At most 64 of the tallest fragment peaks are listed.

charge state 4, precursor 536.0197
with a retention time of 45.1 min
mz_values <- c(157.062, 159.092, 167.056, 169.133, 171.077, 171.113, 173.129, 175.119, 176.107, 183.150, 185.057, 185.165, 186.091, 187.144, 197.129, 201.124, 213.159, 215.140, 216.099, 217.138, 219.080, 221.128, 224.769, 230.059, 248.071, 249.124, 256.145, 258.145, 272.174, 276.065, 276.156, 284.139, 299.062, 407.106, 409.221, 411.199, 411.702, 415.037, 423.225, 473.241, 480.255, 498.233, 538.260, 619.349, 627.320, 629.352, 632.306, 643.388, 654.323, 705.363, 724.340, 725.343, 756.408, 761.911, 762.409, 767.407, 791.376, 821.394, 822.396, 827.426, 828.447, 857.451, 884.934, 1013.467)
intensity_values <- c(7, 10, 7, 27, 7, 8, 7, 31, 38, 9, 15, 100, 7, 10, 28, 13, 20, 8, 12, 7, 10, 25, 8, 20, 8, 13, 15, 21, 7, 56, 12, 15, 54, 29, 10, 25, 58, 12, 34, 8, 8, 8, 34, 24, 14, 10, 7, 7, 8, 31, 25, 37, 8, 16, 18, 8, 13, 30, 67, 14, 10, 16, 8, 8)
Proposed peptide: VIC(+57.02)DMLGVPREDHPVFEK, firm
Modified residues: carbamidomethylation on C3 | Formula: C94H149N25O28S2 | Monoisotopic mass: 2140.0445 Da | Mass error: +2.4 ppm | Bond coverage: 10 of 17 | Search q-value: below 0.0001 | Protein's organism: Streptomyces peucetius | Neutral mass: 2140.050 Da
Peak assignments:
mz,ion
185.165,a2
213.159,b2
258.145,y2-H2O
276.156,y2
407.106,int(C(+57.02)DM)
423.225,y3
473.241,int(PVFE)
498.233,int(PRED)
619.349,y5
627.320,y10^2+
705.363,y12^2+
756.408,y6
761.911,y13^2+
762.409,y13^2+ isotope
827.426,y14^2+
884.934,y15^2+

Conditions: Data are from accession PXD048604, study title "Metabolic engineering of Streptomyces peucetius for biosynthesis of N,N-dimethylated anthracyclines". Species sampled: Streptomyces peucetius subsp. caesius. The protease used was trypsin. Instrument: Q Exactive HF (fragmentation by HCD).